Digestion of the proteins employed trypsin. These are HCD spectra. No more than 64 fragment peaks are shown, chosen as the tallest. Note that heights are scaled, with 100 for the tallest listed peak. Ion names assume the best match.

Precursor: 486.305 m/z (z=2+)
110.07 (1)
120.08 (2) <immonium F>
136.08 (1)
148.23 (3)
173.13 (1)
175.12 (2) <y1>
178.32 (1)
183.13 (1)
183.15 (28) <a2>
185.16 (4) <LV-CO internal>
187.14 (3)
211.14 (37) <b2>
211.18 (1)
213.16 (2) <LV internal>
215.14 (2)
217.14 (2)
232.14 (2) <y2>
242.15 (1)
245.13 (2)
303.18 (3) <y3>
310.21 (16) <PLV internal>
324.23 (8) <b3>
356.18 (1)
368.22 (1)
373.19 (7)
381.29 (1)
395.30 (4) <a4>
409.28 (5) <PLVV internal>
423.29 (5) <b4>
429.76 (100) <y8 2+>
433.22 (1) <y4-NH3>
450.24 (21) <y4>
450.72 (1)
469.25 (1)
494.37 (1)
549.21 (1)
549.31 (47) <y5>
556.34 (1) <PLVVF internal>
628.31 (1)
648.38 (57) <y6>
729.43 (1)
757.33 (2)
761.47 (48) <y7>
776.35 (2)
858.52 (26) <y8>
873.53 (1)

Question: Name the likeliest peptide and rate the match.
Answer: IPLVVFAGR, probability 99%

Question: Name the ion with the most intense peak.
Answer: That peak, m/z 429.76, is y8 2+: the last 8 residues (PLVVFAGR), charge 2+.